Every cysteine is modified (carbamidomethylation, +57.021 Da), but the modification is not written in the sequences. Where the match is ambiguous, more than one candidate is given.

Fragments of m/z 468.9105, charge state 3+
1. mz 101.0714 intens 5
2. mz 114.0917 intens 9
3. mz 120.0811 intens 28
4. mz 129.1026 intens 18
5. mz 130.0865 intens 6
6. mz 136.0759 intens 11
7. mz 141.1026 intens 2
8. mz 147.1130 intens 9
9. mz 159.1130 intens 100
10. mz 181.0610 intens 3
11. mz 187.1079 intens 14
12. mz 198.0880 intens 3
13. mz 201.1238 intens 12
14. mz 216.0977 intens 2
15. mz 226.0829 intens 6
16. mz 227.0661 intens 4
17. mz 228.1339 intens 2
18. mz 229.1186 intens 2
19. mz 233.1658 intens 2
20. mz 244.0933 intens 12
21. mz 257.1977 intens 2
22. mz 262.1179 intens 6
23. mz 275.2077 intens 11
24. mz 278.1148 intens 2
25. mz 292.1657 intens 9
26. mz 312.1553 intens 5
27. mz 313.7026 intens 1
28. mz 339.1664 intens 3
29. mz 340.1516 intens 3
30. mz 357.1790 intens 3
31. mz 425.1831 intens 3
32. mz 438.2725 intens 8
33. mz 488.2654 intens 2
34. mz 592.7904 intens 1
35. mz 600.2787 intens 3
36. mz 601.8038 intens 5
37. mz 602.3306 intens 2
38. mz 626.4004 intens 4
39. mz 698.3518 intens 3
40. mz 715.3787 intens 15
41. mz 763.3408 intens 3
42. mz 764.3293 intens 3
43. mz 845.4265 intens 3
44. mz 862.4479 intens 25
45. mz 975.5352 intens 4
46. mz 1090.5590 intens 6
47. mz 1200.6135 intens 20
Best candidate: SVQDIFNYYKK, 99%
Elemental formula: C66H97N15O19 | Backbone bonds with an ion: 8 of 10 | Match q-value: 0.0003 | Protein match: Transaldolase (BJF96_g5255, A0A444RSW9) | Position in protein: 206-216 | Organism: Verticillium dahliae | Neutral mass: 1403.710 Da
Fragment assignments:
  147.11 y1
  275.21 y2
  438.27 y3
  715.38 y5
  862.45 y6
  975.54 y7
  488.27 y7(2+)
  1090.56 y8
  187.11 b2
  129.10 y1-H2O
  130.09 y1-NH3
  257.20 y2-H2O
  698.35 y5-NH3
  845.43 y6-NH3
  1200.61 y9-H2O
  159.11 a2
  201.12 internal DI-CO
  216.10 internal QD-CO
  228.13 internal VQ
  229.12 internal DI
  244.09 internal QD
  262.12 internal FN
  278.11 internal NY
  292.17 internal YK
  357.18 internal QDI
  425.18 internal FNY
  101.07 imm Q
  120.08 imm F
  136.08 imm Y

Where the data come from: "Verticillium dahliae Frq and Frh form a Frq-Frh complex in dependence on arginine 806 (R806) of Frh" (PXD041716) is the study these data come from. The sample material stems from Verticillium dahliae JR2. Digest: trypsin. The experiment used Q Exactive HF as its mass spectrometer. These are deconvoluted peaks, so an ion of higher charge, the precursor included, can appear at its 1+ m/z.